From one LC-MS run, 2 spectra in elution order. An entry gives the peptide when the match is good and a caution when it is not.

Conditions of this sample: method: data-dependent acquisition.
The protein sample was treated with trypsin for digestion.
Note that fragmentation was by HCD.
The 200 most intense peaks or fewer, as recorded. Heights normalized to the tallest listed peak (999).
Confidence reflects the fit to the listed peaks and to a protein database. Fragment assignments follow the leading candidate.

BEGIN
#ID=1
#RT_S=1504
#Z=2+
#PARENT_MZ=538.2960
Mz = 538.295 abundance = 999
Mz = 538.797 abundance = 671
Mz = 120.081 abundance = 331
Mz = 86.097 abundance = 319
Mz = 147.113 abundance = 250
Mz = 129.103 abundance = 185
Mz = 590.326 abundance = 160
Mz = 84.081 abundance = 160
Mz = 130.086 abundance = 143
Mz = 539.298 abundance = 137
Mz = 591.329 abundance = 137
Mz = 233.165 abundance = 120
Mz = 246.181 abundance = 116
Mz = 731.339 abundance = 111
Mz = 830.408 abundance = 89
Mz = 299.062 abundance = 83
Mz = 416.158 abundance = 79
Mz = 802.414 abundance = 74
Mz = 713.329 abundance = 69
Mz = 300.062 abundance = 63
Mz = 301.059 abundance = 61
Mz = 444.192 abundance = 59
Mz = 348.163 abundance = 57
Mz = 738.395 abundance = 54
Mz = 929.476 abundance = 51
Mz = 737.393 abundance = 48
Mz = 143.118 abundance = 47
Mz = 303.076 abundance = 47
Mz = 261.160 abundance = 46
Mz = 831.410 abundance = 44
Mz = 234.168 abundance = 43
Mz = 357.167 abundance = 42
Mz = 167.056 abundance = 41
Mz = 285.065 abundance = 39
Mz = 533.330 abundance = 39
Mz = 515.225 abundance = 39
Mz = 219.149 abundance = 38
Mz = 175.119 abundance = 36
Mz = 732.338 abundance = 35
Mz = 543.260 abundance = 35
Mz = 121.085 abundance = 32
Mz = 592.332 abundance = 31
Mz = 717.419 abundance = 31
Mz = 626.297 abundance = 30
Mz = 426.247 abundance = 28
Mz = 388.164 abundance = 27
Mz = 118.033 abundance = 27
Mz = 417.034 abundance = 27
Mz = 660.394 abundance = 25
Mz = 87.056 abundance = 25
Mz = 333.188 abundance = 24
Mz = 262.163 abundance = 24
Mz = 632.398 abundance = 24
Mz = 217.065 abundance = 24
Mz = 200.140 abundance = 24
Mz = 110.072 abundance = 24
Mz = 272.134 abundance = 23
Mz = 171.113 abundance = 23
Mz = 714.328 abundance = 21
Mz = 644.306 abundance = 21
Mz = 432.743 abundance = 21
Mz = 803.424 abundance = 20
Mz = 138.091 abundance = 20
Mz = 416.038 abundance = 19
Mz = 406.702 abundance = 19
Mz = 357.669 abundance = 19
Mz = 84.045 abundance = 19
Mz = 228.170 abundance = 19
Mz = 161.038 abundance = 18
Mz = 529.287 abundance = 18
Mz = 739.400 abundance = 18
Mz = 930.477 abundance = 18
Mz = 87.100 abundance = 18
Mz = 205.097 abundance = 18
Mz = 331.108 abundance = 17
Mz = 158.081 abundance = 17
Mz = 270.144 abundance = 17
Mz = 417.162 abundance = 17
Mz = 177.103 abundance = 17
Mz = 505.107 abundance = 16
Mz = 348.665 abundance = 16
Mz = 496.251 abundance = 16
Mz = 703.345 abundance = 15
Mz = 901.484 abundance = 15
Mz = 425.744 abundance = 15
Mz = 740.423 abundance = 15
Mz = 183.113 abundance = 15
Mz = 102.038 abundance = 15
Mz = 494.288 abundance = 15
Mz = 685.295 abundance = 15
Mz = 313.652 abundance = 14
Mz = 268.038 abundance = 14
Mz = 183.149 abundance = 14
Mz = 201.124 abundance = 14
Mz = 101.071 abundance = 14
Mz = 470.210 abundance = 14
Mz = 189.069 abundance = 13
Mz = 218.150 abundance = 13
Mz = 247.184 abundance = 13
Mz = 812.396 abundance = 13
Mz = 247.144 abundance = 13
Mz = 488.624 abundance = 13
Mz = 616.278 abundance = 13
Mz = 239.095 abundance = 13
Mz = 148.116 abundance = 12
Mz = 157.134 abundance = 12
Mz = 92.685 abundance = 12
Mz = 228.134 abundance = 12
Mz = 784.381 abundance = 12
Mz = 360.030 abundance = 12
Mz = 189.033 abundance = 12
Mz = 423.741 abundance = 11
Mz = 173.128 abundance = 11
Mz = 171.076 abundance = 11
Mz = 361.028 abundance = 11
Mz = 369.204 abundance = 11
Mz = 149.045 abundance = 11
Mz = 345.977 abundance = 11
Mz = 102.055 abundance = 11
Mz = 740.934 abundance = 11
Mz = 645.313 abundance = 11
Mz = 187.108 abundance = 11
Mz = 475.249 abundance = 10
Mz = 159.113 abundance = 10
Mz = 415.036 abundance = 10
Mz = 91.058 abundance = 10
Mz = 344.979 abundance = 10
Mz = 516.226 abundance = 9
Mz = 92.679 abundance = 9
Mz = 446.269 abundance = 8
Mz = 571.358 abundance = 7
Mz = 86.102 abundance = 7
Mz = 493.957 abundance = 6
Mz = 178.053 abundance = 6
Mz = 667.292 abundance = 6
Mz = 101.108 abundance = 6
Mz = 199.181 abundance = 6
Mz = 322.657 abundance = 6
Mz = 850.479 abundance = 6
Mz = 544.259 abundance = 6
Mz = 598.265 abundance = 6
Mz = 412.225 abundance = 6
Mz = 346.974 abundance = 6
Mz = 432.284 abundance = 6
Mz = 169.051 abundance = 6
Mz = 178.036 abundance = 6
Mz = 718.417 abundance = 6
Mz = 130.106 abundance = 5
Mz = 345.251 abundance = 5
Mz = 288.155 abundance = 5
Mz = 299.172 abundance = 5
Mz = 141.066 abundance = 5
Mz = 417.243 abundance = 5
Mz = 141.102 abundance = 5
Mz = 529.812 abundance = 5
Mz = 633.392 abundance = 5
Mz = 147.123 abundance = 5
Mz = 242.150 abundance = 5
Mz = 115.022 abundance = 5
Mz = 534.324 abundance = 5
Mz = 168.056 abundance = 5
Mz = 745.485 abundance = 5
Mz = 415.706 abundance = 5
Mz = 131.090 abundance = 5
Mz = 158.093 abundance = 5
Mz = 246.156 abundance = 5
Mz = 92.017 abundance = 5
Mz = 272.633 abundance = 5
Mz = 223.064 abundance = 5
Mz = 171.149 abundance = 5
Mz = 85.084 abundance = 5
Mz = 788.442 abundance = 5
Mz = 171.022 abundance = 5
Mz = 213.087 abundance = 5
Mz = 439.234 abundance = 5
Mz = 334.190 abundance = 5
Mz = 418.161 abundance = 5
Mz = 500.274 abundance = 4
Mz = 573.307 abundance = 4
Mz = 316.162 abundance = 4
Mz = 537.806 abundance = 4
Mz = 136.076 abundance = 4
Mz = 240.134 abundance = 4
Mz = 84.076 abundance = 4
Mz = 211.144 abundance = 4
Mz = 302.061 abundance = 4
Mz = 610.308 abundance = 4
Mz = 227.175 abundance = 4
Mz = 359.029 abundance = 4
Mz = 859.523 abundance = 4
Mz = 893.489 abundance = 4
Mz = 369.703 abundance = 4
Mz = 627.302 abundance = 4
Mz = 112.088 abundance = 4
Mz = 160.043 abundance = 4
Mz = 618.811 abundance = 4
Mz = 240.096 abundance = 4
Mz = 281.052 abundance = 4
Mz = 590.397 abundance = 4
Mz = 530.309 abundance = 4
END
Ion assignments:
147.113,y1
246.181,y2
345.251,y3
432.284,y4
533.330,y5
632.398,y6
745.485,y7
859.523,y8
217.065,b2
331.108,b3
444.192,b4
543.260,b5
644.306,b6
731.339,b7
830.408,b8
929.476,b9
129.103,y1-H2O
130.086,y1-NH3
228.170,y2-H2O
626.297,b6-H2O
713.329,b7-H2O
812.396,b8-H2O
189.069,a2
703.345,a7
802.414,a8
901.484,a9
529.287,parent-H2O²⁺
538.295,parent²⁺
270.144,internal-VTS-H2O
288.155,internal-VTS
84.081,Imm-K-NH3
86.097,Imm-L/I
87.056,Imm-N
101.108,Imm-K
85.084,Imm-K-NH3 isotope
87.100,Imm-L/I isotope
130.106,y1-H2O isotope
131.090,y1-NH3 isotope
148.116,y1 isotope
247.184,y2 isotope
538.797,parent²⁺ isotope
539.298,parent²⁺ 2nd isotope
544.259,b5 isotope
627.302,b6-H2O isotope
645.313,b6 isotope
714.328,b7-H2O isotope
732.338,b7 isotope
831.410,b8 isotope
930.477,b9 isotope
Putative peptide: M(ox)S(-h2o)NLVTSVVK, 85%
PTMs: oxidation on M1 and dehydration on S2
Calculated monoisotopic mass: 1074.5743 Da
Mass error: +2.9 ppm
Explained intensity: 57%
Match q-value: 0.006
Neutral mass: 1074.577 Da
Residues the ladder does not order: M1-S2

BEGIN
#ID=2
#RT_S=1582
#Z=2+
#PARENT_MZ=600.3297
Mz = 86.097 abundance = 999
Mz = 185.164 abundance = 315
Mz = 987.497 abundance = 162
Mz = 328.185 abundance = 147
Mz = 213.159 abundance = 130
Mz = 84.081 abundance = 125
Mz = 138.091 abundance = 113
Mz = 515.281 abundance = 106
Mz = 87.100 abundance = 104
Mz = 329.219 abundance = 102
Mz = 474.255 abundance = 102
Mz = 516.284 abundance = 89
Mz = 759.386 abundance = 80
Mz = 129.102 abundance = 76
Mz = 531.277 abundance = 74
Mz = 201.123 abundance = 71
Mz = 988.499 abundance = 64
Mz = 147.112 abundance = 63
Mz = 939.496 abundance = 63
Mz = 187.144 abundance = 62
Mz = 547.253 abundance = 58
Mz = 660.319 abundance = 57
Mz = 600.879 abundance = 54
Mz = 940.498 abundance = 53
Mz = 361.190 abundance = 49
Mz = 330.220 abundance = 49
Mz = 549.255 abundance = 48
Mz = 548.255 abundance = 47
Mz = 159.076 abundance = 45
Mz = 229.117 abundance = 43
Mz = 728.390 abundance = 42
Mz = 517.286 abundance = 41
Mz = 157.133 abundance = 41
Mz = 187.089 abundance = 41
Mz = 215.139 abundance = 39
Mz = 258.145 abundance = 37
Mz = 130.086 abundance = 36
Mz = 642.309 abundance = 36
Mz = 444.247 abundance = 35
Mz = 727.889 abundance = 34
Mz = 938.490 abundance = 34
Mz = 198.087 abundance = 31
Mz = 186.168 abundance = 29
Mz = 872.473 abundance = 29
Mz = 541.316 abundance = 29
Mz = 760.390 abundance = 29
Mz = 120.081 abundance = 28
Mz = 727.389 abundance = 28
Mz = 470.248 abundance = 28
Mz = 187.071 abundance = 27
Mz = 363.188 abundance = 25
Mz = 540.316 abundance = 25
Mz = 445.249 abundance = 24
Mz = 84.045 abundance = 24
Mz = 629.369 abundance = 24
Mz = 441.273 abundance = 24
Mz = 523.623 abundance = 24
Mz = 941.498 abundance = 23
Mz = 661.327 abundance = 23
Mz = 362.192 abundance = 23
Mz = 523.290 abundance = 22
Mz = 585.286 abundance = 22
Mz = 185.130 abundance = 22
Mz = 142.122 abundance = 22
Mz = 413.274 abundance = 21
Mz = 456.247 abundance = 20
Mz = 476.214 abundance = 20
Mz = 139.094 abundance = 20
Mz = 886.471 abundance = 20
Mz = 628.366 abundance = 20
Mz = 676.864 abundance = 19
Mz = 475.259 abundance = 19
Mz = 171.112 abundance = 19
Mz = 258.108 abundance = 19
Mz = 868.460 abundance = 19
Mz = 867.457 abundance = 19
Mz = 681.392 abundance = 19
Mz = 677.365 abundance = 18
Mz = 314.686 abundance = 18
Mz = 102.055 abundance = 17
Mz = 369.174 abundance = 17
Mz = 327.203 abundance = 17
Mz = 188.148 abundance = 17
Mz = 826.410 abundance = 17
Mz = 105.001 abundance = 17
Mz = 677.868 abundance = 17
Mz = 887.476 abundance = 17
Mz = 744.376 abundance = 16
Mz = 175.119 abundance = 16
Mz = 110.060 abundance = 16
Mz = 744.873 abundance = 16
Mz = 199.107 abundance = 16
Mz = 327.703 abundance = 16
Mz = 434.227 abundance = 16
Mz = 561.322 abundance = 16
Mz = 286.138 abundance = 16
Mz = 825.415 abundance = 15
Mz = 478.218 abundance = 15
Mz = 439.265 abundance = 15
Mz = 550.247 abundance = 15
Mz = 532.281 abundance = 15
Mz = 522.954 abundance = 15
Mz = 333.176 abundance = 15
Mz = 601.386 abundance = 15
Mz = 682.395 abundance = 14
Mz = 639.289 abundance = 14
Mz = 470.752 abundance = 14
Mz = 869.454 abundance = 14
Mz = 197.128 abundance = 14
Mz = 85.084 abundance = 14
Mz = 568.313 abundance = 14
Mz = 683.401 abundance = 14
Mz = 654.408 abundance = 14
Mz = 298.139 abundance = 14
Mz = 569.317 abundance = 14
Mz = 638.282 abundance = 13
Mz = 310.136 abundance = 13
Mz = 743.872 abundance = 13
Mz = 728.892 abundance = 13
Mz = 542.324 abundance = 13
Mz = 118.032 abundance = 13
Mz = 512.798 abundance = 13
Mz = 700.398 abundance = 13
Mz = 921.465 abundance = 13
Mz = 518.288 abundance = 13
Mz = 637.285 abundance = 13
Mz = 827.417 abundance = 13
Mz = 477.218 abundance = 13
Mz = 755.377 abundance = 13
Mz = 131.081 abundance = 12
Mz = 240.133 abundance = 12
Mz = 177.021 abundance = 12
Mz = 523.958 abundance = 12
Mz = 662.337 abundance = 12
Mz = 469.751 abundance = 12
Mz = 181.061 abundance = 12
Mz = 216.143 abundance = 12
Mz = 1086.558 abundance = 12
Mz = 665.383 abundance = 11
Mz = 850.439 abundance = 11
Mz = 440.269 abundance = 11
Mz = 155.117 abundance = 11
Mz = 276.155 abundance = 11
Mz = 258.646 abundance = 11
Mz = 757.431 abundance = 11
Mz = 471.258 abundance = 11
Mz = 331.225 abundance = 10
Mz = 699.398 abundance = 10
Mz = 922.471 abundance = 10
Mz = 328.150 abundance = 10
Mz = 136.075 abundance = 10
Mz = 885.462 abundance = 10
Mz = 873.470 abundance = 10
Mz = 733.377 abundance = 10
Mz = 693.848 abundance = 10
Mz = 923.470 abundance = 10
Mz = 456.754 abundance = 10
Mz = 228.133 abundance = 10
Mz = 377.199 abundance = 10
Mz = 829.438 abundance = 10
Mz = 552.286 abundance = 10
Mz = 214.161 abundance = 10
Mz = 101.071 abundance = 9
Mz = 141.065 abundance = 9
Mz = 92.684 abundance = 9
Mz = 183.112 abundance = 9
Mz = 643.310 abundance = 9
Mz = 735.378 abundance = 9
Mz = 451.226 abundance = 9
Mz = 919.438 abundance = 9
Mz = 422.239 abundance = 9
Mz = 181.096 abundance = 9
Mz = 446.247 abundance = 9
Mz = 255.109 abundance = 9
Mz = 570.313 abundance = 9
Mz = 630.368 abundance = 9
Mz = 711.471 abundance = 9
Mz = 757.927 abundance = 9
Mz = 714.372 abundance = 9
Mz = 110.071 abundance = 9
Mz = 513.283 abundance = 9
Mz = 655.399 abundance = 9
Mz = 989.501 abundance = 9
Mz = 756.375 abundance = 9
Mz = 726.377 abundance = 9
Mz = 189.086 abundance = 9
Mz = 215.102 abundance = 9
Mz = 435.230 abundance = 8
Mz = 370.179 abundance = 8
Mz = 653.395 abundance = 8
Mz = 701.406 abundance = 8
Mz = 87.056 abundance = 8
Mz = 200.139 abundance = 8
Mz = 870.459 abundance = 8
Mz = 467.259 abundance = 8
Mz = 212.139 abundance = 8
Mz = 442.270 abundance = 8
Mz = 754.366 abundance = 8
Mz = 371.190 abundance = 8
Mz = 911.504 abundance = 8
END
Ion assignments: nothing assigned
Putative peptide: no peptide assigned
Neutral mass: 1198.645 Da